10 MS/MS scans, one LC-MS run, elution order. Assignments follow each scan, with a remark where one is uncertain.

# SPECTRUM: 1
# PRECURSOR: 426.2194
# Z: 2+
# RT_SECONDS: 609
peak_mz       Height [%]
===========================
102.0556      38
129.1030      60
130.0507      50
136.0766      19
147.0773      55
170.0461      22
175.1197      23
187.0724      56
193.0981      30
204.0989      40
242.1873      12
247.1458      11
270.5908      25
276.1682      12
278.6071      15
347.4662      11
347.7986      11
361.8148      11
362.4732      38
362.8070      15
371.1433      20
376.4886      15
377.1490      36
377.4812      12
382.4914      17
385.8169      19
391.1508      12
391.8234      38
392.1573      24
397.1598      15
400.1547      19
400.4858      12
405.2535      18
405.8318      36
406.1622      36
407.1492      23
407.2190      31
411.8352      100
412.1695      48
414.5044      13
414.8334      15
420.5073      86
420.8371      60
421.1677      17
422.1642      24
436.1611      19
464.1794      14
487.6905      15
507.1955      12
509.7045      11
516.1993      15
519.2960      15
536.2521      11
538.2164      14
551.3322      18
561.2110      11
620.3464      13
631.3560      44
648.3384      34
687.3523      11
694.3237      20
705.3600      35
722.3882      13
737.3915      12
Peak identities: [(147.0773, "y1 +Q"), (204.0989, "y2 +G"), (242.1873, "b2 +KL"), (405.2535, "b3 +Y"), (519.2960, "b5 +GG"), (648.3384, "b6 +E"), (705.3600, "b7 +G"), (130.0507, "y1-NH3"), (187.0724, "y2-NH3"), (687.3523, "b7-H2O"), (620.3464, "a6"), (102.0556, "E immonium"), (136.0766, "Y immonium")]
Rank 1: KLYGGEGQ - confident
PTMs: none | Calculated mass: 850.4185 Da | Precursor mass error: +6.8 ppm

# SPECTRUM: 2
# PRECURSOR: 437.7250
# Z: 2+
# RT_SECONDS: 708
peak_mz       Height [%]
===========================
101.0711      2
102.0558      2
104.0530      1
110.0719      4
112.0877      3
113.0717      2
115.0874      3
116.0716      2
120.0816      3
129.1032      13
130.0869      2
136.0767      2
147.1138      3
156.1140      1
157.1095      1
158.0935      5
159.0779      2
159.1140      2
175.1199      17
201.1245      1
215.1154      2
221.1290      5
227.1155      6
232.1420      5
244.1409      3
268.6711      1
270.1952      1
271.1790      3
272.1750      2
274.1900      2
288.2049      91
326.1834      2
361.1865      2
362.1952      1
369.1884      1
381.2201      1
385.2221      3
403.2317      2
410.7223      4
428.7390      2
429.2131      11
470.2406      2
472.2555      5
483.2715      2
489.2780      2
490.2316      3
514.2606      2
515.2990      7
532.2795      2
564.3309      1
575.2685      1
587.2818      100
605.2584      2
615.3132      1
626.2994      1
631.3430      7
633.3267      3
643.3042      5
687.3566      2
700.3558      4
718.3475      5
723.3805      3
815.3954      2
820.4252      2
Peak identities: [(175.1199, "y1 +R"), (232.1420, "y2 +G"), (361.1865, "y3 +E"), (490.2316, "y4 +E"), (605.2584, "y5 +D"), (718.3475, "y6 +L"), (270.1952, "b2 +RL"), (385.2221, "b3 +D"), (514.2606, "b4 +E"), (643.3042, "b5 +E"), (157.1095, "y1-H2O"), (158.0935, "y1-NH3"), (215.1154, "y2-NH3"), (615.3132, "a5"), (429.2131, "p-NH3++"), (102.0558, "E immonium"), (112.0877, "R-NH3 immonium")]
Rank 1: RLDEEGR - likely; RIDEEGR - unlikely

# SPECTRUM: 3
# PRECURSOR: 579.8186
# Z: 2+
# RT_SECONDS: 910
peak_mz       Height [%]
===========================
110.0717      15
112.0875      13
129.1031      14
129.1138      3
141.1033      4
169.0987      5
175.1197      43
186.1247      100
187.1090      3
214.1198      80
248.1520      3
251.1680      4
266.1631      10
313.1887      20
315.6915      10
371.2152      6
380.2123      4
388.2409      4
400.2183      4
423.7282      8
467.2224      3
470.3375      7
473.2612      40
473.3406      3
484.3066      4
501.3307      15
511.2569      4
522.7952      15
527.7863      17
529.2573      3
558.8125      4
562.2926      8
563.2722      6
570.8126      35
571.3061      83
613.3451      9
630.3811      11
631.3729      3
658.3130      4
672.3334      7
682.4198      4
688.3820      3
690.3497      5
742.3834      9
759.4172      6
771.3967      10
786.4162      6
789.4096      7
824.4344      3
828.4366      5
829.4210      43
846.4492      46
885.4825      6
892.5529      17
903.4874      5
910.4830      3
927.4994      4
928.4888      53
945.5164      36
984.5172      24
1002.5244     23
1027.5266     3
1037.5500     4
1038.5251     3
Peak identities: [(175.1197, "y1 +R"), (388.2409, "y3 +GR"), (501.3307, "y4 +I"), (630.3811, "y5 +E"), (315.6915, "y5++"), (759.4172, "y6 +E"), (380.2123, "y6++"), (846.4492, "y7 +S"), (423.7282, "y7++"), (945.5164, "y8 +V"), (473.2612, "y8++"), (522.7952, "y9++ +V"), (214.1198, "b2 +NV"), (313.1887, "b3 +V"), (400.2183, "b4 +S"), (529.2573, "b5 +E"), (658.3130, "b6 +E"), (771.3967, "b7 +I"), (984.5172, "b9 +GR"), (371.2152, "y3-NH3"), (484.3066, "y4-NH3"), (613.3451, "y5-NH3"), (742.3834, "y6-NH3"), (828.4366, "y7-H2O"), (829.4210, "y7-NH3"), (927.4994, "y8-H2O"), (928.4888, "y8-NH3"), (511.2569, "b5-H2O"), (186.1247, "a2"), (570.8126, "p-H2O++"), (571.3061, "p-NH3++"), (169.0987, "internal VS-H2O"), (187.1090, "internal VS"), (112.0875, "R-NH3 immonium"), (129.1138, "R immonium")]
Rank 1: NVVSEEIGRR - confident
PTMs: none | Calculated mass: 1157.6153 Da | Precursor mass error: +6.3 ppm

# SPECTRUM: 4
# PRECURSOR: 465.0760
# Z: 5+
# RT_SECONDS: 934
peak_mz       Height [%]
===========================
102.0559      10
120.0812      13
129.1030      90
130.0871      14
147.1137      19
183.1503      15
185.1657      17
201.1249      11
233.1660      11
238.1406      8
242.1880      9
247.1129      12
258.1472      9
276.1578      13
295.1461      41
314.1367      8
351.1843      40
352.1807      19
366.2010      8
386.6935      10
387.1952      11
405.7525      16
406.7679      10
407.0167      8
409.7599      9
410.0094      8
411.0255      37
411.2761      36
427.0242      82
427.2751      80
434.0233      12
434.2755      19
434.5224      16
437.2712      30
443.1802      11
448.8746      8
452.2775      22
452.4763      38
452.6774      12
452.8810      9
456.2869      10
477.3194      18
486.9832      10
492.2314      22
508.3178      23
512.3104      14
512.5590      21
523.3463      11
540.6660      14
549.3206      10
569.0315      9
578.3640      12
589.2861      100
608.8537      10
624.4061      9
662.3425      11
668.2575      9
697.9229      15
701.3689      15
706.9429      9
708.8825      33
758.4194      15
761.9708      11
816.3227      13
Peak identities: [(147.1137, "y1 +K"), (276.1578, "y2 +E"), (492.2314, "y4 +SE"), (589.2861, "y5 +P"), (295.1461, "y5++"), (549.3206, "b9++"), (697.9229, "b12++ +VVV"), (761.9708, "b13++ +K"), (508.3178, "b13+++"), (540.6660, "b14+++ +P"), (578.3640, "b15+++ +L"), (129.1030, "y1-H2O"), (130.0871, "y1-NH3"), (258.1472, "y2-H2O"), (387.1952, "y3-H2O"), (452.2775, "p-CH4SO^5"), (314.1367, "internal PSE"), (443.1802, "internal PSEE"), (102.0559, "E immonium"), (452.4763, "p-CH4SO^5 iso1"), (452.6774, "p-CH4SO^5 iso2"), (452.8810, "p-CH4SO^5 iso3")]
Rank 1: M(+15.99)KIRPLGERVVVKPLPSEEK - probable
PTMs: oxidation on M1 | Calculated mass: 2320.3301 Da | Precursor mass error: +5.8 ppm

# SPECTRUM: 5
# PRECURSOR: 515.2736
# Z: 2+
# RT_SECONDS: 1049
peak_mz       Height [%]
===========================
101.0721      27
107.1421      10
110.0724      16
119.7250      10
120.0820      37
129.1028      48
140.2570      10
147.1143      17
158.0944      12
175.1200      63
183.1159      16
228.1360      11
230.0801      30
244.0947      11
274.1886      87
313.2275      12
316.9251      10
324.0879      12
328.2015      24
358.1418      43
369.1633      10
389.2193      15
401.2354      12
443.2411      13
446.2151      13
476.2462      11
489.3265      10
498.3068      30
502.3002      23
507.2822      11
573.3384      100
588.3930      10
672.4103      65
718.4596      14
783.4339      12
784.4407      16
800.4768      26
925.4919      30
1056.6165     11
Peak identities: [(175.1200, "y1 +R"), (274.1886, "y2 +V"), (389.2193, "y3 +D"), (502.3002, "y4 +L"), (573.3384, "y5 +A"), (672.4103, "y6 +V"), (800.4768, "y7 +Q"), (230.0801, "b2 +ND"), (358.1418, "b3 +Q"), (158.0944, "y1-NH3"), (328.2015, "y6-NH3++"), (783.4339, "y7-NH3"), (228.1360, "internal QV"), (244.0947, "internal DQ"), (101.0721, "Q immonium")]
Rank 1: NDQVALDVR - confident
PTMs: none | Calculated mass: 1028.5251 Da | Precursor mass error: +7.4 ppm

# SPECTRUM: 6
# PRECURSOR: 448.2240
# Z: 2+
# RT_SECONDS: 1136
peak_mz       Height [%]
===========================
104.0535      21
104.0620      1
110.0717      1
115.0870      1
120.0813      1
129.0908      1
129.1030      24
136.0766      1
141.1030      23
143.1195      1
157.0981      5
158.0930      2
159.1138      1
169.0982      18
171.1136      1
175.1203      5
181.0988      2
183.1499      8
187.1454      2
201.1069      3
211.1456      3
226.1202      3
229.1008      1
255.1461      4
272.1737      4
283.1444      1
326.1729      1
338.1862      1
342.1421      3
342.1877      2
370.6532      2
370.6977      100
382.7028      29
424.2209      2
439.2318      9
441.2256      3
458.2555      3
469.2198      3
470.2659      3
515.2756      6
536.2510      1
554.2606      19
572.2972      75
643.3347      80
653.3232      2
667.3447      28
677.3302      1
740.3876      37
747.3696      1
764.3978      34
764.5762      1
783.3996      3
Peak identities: [(175.1203, "y1 +R"), (338.1862, "y2 +Y"), (439.2318, "y3 +T"), (554.2606, "y4 +D"), (667.3447, "y5 +L"), (764.3978, "y6 +P"), (382.7028, "y6++"), (229.1008, "b2 +MP"), (342.1877, "b3 +L"), (158.0930, "y1-NH3"), (536.2510, "y4-H2O"), (747.3696, "y6-NH3"), (201.1069, "a2"), (326.1729, "internal PLD"), (104.0535, "M immonium"), (136.0766, "Y immonium")]
Rank 1: MPLDTYR - confident
PTMs: none | Calculated mass: 894.4269 Da | Precursor mass error: +7.3 ppm

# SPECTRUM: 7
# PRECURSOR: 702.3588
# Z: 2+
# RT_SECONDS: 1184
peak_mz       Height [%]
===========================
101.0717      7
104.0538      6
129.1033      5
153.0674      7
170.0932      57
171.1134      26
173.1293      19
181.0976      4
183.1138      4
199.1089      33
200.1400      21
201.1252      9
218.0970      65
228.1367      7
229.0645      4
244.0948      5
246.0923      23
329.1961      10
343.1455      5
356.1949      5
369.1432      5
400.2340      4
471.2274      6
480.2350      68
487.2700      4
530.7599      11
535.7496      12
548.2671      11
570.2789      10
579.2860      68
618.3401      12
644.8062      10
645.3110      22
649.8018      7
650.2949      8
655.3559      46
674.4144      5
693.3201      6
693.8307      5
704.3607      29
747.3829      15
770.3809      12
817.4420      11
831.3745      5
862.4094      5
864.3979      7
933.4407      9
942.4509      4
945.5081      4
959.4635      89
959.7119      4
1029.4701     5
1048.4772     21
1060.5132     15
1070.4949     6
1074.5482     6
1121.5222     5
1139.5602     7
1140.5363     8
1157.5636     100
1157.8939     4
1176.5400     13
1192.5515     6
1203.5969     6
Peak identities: [(548.2671, "y5"), (704.3607, "y7 +GV"), (817.4420, "y8 +I"), (945.5081, "y9 +Q"), (1074.5482, "y10 +E"), (1203.5969, "y11 +E"), (201.1252, "b2 +SI"), (129.1033, "y1-H2O"), (200.1400, "y2-H2O"), (183.1138, "b2-H2O"), (173.1293, "a2"), (693.8307, "p-NH3++"), (101.0717, "Q immonium")]
Rank 1: SIEEQIGVSENAK - probable
PTMs: none | Calculated mass: 1402.6940 Da | Precursor mass error: +6.4 ppm

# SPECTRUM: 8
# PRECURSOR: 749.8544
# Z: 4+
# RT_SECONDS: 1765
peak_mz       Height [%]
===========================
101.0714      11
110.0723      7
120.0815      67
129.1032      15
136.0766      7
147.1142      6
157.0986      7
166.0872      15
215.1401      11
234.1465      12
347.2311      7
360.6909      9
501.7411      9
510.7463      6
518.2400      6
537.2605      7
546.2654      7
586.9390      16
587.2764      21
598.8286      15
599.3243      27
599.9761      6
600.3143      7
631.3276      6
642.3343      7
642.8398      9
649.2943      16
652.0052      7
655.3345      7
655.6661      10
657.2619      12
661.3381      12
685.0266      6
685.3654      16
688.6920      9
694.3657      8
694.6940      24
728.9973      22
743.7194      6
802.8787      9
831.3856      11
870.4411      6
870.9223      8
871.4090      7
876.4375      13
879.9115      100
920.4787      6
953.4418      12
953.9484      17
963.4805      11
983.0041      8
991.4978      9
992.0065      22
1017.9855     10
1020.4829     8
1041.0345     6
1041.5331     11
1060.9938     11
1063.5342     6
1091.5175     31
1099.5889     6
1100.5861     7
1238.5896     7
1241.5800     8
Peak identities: [(147.1142, "y1 +K"), (234.1465, "y2 +S"), (347.2311, "y3 +L"), (1241.5800, "y11"), (802.8787, "y14++ +PEH"), (831.3856, "y15++ +G"), (879.9115, "y16++ +P"), (586.9390, "y16+++"), (953.4418, "y17++ +F"), (1060.9938, "y20++ +SGA"), (649.2943, "b5"), (876.4375, "b7 +VQ"), (1020.4829, "b9 +SG"), (510.7463, "b9++"), (1091.5175, "b10 +A"), (546.2654, "b10++"), (1238.5896, "b11 +F"), (129.1032, "y1-H2O"), (215.1401, "y4-NH3++"), (871.4090, "y16-NH3++"), (501.7411, "b9-H2O++"), (537.2605, "b10-H2O++"), (518.2400, "internal PGPEH"), (101.0714, "Q immonium"), (110.0723, "H immonium"), (120.0815, "F immonium"), (136.0766, "Y immonium"), (587.2764, "y16+++ iso1"), (953.9484, "y17++ iso1")]
Rank 1: AYREEVQSGAFPGPEHGFDMSEEVLSK - probable
PTMs: none | Calculated mass: 2995.3658 Da | Precursor mass error: +7.6 ppm

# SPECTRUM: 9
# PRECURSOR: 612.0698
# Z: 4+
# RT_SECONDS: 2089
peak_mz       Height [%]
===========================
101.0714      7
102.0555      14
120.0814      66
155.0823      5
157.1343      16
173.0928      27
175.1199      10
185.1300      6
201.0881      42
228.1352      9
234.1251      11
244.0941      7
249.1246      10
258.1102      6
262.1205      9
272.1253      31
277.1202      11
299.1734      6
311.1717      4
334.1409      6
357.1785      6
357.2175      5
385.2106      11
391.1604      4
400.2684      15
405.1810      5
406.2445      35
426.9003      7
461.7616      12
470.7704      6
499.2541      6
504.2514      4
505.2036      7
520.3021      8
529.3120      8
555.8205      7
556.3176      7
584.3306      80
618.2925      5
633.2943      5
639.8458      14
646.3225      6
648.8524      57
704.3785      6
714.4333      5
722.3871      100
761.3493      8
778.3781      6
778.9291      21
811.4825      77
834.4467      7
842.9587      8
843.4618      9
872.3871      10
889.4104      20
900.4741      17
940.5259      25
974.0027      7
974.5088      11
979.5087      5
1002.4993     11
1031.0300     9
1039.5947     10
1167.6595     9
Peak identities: [(175.1199, "y1 +R"), (400.2684, "y3 +PK"), (529.3120, "y4 +E"), (714.4333, "y6 +GK"), (811.4825, "y7 +P"), (406.2445, "y7++"), (940.5259, "y8 +E"), (470.7704, "y8++"), (1039.5947, "y9 +V"), (520.3021, "y9++"), (555.8205, "y10++ +A"), (1167.6595, "y11 +G"), (584.3306, "y11++"), (648.8524, "y12++ +E"), (722.3871, "y13++ +F"), (778.9291, "y14++ +I"), (842.9587, "y15++ +Q"), (900.4741, "y16++ +D"), (974.0027, "y17++ +F"), (1031.0300, "y18++ +N"), (201.0881, "b2 +AE"), (272.1253, "b3 +A"), (385.2106, "b4 +I"), (499.2541, "b5 +N"), (646.3225, "b6 +F"), (761.3493, "b7 +D"), (889.4104, "b8 +Q"), (1002.4993, "b9 +I"), (461.7616, "y8-H2O++"), (639.8458, "y12-H2O++"), (834.4467, "y15-NH3++"), (872.3871, "b8-NH3"), (173.0928, "a2"), (357.2175, "a4"), (155.0823, "internal PG"), (157.1343, "internal AI-CO"), (185.1300, "internal AI"), (228.1352, "internal IN"), (234.1251, "internal NF-CO"), (244.0941, "internal DQ"), (249.1246, "internal FE-CO"), (258.1102, "internal EGA"), (262.1205, "internal NF"), (277.1202, "internal FE"), (299.1734, "internal AIN"), (334.1409, "internal FEG"), (357.1785, "internal DQI"), (391.1604, "internal FDQ"), (405.1810, "internal FEGA"), (504.2514, "internal FDQI"), (505.2036, "internal NFDQ"), (101.0714, "Q immonium"), (102.0555, "E immonium"), (120.0814, "F immonium"), (556.3176, "y10++ iso1"), (843.4618, "y15++ iso1"), (974.5088, "y17++ iso1")]
Rank 1: AEAINFDQIFEGAVEPGKEPKR - confident
PTMs: none | Calculated mass: 2444.2336 Da | Precursor mass error: +6.7 ppm

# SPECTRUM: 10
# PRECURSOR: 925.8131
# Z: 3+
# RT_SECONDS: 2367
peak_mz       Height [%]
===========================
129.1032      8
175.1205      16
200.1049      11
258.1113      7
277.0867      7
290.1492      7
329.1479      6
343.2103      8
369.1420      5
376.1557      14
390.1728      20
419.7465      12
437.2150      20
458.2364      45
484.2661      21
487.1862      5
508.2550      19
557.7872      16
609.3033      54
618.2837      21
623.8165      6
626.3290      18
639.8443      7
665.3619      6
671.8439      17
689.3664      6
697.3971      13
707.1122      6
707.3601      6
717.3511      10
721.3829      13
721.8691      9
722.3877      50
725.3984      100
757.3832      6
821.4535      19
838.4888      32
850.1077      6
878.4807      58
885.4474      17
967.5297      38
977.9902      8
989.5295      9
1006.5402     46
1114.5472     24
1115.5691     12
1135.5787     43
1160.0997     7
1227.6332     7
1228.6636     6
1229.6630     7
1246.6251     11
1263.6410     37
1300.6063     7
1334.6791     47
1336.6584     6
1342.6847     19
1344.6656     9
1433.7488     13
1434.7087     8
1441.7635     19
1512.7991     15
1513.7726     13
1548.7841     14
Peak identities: [(175.1205, "y1 +R"), (290.1492, "y2 +D"), (437.2150, "y3 +F"), (508.2550, "y4 +A"), (609.3033, "y5 +T"), (722.3877, "y6 +I"), (821.4535, "y7 +V"), (878.4807, "y8 +G"), (1006.5402, "y9 +Q"), (1135.5787, "y10 +E"), (1263.6410, "y11 +Q"), (1334.6791, "y12 +A"), (1433.7488, "y13 +V"), (1548.7841, "y14 +D"), (343.2103, "b3 +RSV"), (458.2364, "b4 +D"), (626.3290, "b6 +PA"), (725.3984, "b7 +V"), (838.4888, "b8 +L"), (419.7465, "b8++"), (967.5297, "b9 +E"), (484.2661, "b9++"), (1114.5472, "b10 +M(+15.99)"), (557.7872, "b10++"), (1227.6332, "b11 +I"), (1342.6847, "b12 +D"), (671.8439, "b12++"), (1441.7635, "b13 +V"), (721.3829, "b13++"), (1512.7991, "b14 +A"), (885.4474, "b16++ +QE"), (977.9902, "b18++ +QG"), (1246.6251, "y11-NH3"), (623.8165, "y11-NH3++"), (200.1049, "internal AQ"), (258.1113, "internal QE"), (277.0867, "internal EM(+15.99)"), (329.1479, "internal AQE"), (376.1557, "internal M(+15.99)ID"), (390.1728, "internal LEM(+15.99)")]
Rank 1: RSVDPAVLEM(+15.99)IDVAQEQGVITAFDR - confident
PTMs: oxidation on M10 | Calculated mass: 2774.3909 Da | Precursor mass error: +9.6 ppm

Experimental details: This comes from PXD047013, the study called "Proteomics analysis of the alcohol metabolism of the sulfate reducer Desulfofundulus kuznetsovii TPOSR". Sample: Desulfofundulus sp. TPOSR. Conditions of this sample: strain: TPOSR (DSM 110707); genome: GCF_011393055.1; material: cells; treatment: methanol (20 mM) as electron donor; time: mid-exponential phase. Digestion was done with trypsin. The mass spectrometer used was Orbitrap Exploris 480, with HCD as the fragmentation method.